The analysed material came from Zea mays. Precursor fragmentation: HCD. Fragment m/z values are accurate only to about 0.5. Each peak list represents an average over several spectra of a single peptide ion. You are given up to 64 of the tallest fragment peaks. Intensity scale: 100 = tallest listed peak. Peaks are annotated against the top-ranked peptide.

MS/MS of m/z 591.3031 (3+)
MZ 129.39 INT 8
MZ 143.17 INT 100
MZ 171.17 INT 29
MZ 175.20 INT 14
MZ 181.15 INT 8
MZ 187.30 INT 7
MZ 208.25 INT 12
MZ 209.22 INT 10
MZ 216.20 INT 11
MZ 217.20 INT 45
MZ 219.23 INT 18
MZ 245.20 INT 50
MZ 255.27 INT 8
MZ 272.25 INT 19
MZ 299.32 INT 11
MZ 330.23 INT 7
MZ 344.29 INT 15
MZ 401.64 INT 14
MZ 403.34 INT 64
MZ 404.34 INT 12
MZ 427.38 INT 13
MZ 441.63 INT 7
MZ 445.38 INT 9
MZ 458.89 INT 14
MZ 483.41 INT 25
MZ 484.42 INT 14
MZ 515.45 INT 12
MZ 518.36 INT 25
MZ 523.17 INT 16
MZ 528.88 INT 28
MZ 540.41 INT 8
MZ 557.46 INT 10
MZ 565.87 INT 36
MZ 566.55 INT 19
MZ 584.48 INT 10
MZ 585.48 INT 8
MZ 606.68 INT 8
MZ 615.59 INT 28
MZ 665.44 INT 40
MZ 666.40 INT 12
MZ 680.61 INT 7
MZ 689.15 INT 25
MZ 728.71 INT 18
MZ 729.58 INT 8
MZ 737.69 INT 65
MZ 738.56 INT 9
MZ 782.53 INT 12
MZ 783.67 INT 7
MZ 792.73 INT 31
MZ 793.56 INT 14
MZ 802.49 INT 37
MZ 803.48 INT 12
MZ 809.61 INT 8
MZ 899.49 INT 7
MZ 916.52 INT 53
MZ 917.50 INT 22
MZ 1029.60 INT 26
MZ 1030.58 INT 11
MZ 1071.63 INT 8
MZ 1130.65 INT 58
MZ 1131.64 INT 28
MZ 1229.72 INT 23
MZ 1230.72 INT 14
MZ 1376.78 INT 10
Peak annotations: a2 at 143.17; b2 at 171.17; y1 at 175.20; y2-NH3 at 255.27; y2 at 272.25; b3 at 299.32; y8^3+ at 344.29; y3 at 403.34; y3 isotope at 404.34; y7^2+ at 458.89; y8^2+ at 515.45; y4 at 518.36; y9^2+ at 565.87; y10^2+ at 615.59; y5 at 665.44; y5 isotope at 666.40; y11^2+ at 689.15; y12^2+ at 737.69; y13-H2O^2+ at 792.73; y6 at 802.49; y6 isotope at 803.48; y7-NH3 at 899.49; y7 at 916.52; y7 isotope at 917.50; y8 at 1029.60; y8 isotope at 1030.58; y9 at 1130.65; y9 isotope at 1131.64; y10 at 1229.72; y10 isotope at 1230.72; y11 at 1376.78
Candidates: {"GIQPFVTLNHFDMPR": 0.99}
Explained intensity: 65%
Cleavages seen: 13 of 14